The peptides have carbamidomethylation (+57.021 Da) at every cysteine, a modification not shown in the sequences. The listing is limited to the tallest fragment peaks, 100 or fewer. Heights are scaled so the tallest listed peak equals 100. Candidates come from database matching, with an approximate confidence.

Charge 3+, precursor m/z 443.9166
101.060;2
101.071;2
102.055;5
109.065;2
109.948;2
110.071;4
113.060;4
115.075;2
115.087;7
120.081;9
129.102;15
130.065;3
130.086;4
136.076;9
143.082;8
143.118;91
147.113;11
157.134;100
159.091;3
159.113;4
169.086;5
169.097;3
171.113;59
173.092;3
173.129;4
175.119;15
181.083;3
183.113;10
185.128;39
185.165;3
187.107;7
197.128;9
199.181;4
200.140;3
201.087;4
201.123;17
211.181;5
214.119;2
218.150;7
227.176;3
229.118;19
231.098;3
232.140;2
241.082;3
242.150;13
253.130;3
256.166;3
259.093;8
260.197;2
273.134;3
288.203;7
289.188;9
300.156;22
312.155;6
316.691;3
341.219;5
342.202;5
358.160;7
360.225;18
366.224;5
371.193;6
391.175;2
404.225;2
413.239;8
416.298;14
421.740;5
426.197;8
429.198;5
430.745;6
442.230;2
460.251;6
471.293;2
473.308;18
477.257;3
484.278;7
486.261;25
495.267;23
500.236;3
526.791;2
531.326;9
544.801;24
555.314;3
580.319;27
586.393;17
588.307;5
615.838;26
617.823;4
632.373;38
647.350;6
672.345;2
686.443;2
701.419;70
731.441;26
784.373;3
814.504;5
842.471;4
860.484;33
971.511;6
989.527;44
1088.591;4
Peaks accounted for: 102.06 -> imm. E, 115.09 -> internal AA-CO, 143.08 -> internal AA, 143.12 -> a2, 171.11 -> b2, 173.13 -> internal VT-CO, 175.12 -> y1, 183.11 -> internal VT-H2O, 200.14 -> y3-NH3++, 201.12 -> internal VT, 229.12 -> internal VE, 231.10 -> internal EE-CO, 241.08 -> internal EE-H2O, 242.15 -> b3, 259.09 -> internal EE, 288.20 -> y2, 316.69 -> y5++, 341.22 -> b4, 358.16 -> internal VEE, 366.22 -> y6++, 371.19 -> internal AAVE, 416.30 -> y3, 421.74 -> y7-H2O++, 429.20 -> internal AVEE, 430.75 -> y7++, 486.26 -> y8-H2O++, 495.27 -> y8++, 531.33 -> y4, 544.80 -> y9++, 580.32 -> y10++, 615.84 -> y11++, 632.37 -> y5, 731.44 -> y6, 842.47 -> y7-H2O, 860.48 -> y7, 971.51 -> y8-H2O, 989.53 -> y8, 1088.59 -> y9
Top hit: VAAVEEVTDKLR
Match confidence: 99%
Also possible: none
Mods: none
Chemical formula: C57H100N16O20
Intensity explained: 54%
Backbone bonds with an ion: 11 of 11
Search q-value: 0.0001
Protein: Large ribosomal subunit protein uL10 (rplJ, A0A2A2UBH8)
Location: 7-18
Taxon: Streptomyces albidoflavus
Precursor neutral mass: 1328.728 Da
Another precursor seems to contribute: ALDIIAAAK (2+), giving 147.11 -> y1, 185.13 -> b2, 218.15 -> y2, 289.19 -> y3, 300.16 -> b3, 360.23 -> y4, 413.24 -> b4, 473.31 -> y5, 586.39 -> y6, 701.42 -> y7, 814.50 -> y8

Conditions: Digestion protease: trypsin. For these measurements the instrument was Orbitrap Exploris 480 and fragmentation was done by HCD.